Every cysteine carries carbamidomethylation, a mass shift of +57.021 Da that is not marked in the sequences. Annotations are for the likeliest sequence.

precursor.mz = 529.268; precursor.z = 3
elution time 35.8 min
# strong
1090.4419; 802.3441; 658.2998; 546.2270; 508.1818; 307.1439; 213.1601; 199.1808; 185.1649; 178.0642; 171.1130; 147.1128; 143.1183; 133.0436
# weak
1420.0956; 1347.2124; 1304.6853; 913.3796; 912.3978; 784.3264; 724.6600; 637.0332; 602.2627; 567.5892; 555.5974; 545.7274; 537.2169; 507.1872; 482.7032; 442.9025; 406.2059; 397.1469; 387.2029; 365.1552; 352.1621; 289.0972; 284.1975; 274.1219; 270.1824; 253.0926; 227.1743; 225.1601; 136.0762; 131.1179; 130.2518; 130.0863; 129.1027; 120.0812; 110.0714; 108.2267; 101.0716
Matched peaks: 101.0716 [immonium Q], 110.0714 [immonium H], 129.1027 [y1-H2O], 130.0863 [y1-NH3], 133.0436 [immonium C(cam)], 143.1183 [a2], 147.1128 [y1], 171.1130 [b2], 185.1649 [int(VL-CO)], 199.1808 [int(LL-CO)], 213.1601 [int(VL)], 227.1743 [int(LL)], 253.0926 [int(HD)], 270.1824 [b3], 274.1219 [int(LC)], 284.1975 [int(AVL)], 289.0972 [int(CQ)], 307.1439 [y2], 352.1621 [int(HDV)], 397.1469 [int(GSHD)], 406.2059 [y3], 537.2169 [y9-NH3++], 545.7274 [y9++], 602.2627 [y10++], 658.2998 [y5], 802.3441 [y7], 912.3978 [y8-H2O], 913.3796 [y8-NH3], 1090.4419 [y9]
Leading candidate: VAVLLCQGSHDVCK, 0.99
Mods: only the fixed ones | Chemical formula: C66H112N20O21S2 | Explained intensity: 77% | Cleavages seen: 9 of 13 | Protein: Ion-translocating oxidoreductase complex subunit B (rnfB, A0AA87NND4) | Location: 99-112

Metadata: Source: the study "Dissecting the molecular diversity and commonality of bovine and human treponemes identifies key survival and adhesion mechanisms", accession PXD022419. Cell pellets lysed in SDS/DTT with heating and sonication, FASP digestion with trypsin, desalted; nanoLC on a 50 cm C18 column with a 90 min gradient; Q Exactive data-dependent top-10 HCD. Experimental condition: material: cell pellet. Protein cleavage by trypsin. Instrument: Q Exactive.